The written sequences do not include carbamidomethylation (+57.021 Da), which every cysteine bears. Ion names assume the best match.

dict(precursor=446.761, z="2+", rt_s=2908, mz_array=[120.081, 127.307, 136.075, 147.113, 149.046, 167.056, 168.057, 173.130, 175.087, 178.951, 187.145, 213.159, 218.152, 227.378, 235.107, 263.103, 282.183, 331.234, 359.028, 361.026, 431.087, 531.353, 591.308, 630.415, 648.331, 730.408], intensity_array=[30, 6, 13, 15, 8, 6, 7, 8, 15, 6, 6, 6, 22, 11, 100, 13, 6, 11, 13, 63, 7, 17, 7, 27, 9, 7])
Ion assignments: {"a2": 235.11, "immonium F": 120.08, "y6": 630.42, "y2": 218.15, "y5": 531.35, "y1": 147.11, "b2": 263.10, "y3": 331.23, "internal-VL": 213.16}
Suggested sequence: DFVTVLAK (prob. 99%)
Chemical formula: C42H69N9O12
Backbone bonds with an ion: 5 of 7
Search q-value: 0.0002
From protein: Sulfhydryl oxidase 2 (QSOX2, Q6ZRP7)
Protein positions: 355-362
Taxon: Homo sapiens
Observed mass: 891.507 Da

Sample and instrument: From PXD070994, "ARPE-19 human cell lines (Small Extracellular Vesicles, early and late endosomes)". The analysed material came from Homo sapiens. Sample details: strain: ARPE-19; material: late endosomes; genotype: wild type. The proteins were cleaved with trypsin. Instrument = Q Exactive HF.